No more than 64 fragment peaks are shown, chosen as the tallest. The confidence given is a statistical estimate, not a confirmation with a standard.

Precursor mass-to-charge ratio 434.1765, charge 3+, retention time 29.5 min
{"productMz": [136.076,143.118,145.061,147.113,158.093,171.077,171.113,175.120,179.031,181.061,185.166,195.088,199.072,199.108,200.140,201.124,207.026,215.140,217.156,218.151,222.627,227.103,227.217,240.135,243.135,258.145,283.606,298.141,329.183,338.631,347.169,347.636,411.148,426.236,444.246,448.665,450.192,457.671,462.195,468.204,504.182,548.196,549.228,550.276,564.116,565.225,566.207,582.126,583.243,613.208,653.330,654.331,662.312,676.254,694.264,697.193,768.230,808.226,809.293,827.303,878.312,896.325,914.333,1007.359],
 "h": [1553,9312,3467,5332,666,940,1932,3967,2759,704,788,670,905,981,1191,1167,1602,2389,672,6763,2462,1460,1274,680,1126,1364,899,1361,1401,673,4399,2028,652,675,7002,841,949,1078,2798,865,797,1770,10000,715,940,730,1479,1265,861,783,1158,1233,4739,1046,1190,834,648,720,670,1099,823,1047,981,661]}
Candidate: SGIESDEDPEAK + an aluminium ion in place of three protons (+23.958 Da) (site open) - 0.90
Protein match: Myosin-9 isoform X1 (myh9b, A0AC58J082); Protein positions: 1940-1951; Observed mass: 1299.508 Da
Fragment annotation:
y1	147.113
y2	218.151
y4	444.246
y4++	222.627
y7	827.303
y8	914.333
y8++	457.671
b2	145.061
b3	258.145
y2-H2O	200.140
y2-NH3	201.124
y3-H2O	329.183
y4-H2O	426.236
y6-H2O	694.264
y6-H2O++	347.636
y7-H2O	809.293
y8-H2O	896.325
y8-H2O++	448.665
b3-H2O	240.135
internal-PEA	298.141

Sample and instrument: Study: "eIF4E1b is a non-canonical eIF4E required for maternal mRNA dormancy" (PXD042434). In terms of species, the sample is from Danio rerio. Enzyme: trypsin. The spectra were recorded with HCD fragmentation.